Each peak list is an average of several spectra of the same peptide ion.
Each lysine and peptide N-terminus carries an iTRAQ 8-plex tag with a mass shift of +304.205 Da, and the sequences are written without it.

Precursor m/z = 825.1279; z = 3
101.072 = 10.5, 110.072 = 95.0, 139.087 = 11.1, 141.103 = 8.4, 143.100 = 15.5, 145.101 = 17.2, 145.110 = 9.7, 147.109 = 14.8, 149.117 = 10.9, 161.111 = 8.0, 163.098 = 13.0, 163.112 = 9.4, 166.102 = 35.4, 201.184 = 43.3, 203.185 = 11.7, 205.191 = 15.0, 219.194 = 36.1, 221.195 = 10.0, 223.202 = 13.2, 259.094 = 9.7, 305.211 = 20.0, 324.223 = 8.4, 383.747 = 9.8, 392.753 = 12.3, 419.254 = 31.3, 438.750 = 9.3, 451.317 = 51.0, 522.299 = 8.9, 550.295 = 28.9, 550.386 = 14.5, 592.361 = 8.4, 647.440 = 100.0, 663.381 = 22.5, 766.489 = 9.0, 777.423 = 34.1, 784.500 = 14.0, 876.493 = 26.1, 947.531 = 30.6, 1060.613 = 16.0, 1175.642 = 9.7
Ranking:
1. NMINVALN(+0.98)N(+0.98)GTLQHPVK, very high
PTMs: deamidation on N8 and deamidation on N9; Chemical formula: C94[13C]14H181N29[15N]2O32S; Theoretical neutral mass: 2472.3620 Da; Residues the ladder does not order: G10-Q13
Identified fragments: immonium Q = 101.07, immonium H = 110.07, tag ion = 305.21, y3²⁺ = 324.22, y4²⁺ = 392.75, b1 = 419.25, y1 = 451.32, a2 = 522.30, b2 = 550.30, y2 = 550.39, y8²⁺ = 592.36, y3 = 647.44, b3 = 663.38, y4-H2O = 766.49, b4 = 777.42, y4 = 784.50, b5 = 876.49, b6 = 947.53, b7 = 1060.61, b8 = 1175.64

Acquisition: Organism(s): Escherichia coli. The experiment used HCD for fragmentation.